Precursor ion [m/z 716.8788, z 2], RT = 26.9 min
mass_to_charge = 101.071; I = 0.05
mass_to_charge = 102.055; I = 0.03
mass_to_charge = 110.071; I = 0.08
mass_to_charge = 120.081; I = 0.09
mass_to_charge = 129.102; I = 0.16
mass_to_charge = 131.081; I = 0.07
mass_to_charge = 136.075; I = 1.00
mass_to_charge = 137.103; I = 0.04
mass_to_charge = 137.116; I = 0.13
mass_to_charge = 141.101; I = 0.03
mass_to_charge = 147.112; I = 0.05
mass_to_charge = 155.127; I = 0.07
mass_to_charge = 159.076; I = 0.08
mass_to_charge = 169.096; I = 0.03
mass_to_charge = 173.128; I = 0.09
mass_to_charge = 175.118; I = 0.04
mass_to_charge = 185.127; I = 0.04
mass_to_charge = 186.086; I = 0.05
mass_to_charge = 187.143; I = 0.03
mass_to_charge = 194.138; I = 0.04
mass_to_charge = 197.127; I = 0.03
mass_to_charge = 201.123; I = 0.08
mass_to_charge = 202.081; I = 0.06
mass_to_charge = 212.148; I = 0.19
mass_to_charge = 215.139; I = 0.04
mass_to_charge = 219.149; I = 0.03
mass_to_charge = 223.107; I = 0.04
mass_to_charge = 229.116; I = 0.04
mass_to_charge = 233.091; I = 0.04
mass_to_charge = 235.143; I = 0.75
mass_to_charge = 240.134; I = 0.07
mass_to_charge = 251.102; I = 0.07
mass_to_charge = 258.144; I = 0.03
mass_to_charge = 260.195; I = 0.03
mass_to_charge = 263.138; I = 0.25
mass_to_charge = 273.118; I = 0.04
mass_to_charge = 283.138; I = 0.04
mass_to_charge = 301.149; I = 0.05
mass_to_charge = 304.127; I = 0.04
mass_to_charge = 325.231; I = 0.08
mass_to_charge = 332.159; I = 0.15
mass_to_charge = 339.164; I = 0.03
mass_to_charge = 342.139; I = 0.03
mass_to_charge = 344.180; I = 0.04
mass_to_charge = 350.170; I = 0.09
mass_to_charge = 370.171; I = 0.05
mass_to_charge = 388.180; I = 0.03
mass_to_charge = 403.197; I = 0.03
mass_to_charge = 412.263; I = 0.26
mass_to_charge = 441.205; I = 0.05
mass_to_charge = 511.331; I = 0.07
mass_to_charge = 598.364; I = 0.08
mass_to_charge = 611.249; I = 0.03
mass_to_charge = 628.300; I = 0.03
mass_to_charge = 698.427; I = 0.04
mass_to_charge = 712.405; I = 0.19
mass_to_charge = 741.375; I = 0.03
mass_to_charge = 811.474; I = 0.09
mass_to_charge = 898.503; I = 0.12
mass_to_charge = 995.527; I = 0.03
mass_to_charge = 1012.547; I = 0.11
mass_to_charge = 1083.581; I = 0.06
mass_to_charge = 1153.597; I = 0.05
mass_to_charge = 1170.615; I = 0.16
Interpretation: VYSANSVNSVSLGK(+8)
Certainty: firm
PTMs: a heavy SILAC label on K14 | Backbone bonds with an ion: 12 of 13 | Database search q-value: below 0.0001 | Source protein: Cytosolic carboxypeptidase 1 (AGTPBP1, Q9UPW5) | Protein positions: 185-198 | Observed mass: 1431.743 Da | Order taken from the database: V1-Y2
Peak assignments:
136.075  immonium Y
235.143  a2
412.263  y4
263.138  b2
212.148  y2
712.405  y7
1170.615  y12
332.159  b3-18
137.116  y1-18
898.503  y9
1012.547  y10
811.474  y8
173.128  SL-28 internal
350.170  b3
325.231  y3
159.076  SA internal
201.123  SL internal
598.364  y6
240.134  SLG-18 internal
511.331  y5
155.127  y1
131.081  SA-28 internal
251.102  YS internal
1083.581  y11
202.081  NS internal
301.149  NSV internal
1153.597  y12-17
186.086  AN internal
273.118  SAN internal
223.107  YS-28 internal
194.138  y2-18
233.091  YS-18 internal
283.138  NSV-18 internal
258.144  SLG internal
403.197  b4-18
995.527  y10-17
388.180  SVNS internal

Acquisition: Derived from Homo sapiens. Sample details: strain: HEK293T; material: nuclear extract pull-down; extract: mononucleosome pull-down, in-gel digest; bait: H2AK119ub1 mononucleosome and unmodified H2A mononucleosome mixed. The protein sample was treated with trypsin for digestion. Peptides were fragmented with HCD and the spectra were recorded on Q Exactive.